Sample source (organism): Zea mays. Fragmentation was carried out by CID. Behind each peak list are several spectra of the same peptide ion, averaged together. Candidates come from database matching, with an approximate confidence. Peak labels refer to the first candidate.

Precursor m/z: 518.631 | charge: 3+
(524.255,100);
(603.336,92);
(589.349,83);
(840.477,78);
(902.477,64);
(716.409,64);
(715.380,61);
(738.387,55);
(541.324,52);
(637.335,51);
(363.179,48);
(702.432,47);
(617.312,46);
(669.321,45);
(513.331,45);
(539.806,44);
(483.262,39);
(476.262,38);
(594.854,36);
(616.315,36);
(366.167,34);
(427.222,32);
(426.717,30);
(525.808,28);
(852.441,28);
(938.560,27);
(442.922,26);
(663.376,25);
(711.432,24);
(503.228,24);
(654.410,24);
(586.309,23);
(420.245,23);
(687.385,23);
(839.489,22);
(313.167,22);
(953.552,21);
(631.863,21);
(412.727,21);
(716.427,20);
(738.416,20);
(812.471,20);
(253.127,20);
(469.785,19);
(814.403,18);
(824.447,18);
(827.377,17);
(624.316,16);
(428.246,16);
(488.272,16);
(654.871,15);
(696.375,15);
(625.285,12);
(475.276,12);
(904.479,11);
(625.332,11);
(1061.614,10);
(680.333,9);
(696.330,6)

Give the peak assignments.
363.18 y3 +SEK, 476.26 y4 +I, 589.35 y5 +L, 702.43 y6 +L, 839.49 y7 +H, 420.25 y7^2, 938.56 y8 +V, 469.79 y8^2, 594.85 y10^2 +HL, 663.38 y11^2 +H, 366.17 b3 +DLH, 503.23 b4 +H, 616.32 b5 +L, 715.38 b6 +V, 852.44 b7 +H, 426.72 b7^2, 483.26 b8^2 +L, 539.81 b9^2 +L, 654.87 y11-17^2, 687.39 a6, 824.45 a7, 427.22 b7^2 13C

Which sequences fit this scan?
* DLHHLVHLLISEK [0.99]

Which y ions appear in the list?
y3, y4, y5, y6, y7, y8, y10 and y11.

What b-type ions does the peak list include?
b3, b4, b5, b6, b7, b8 and b9.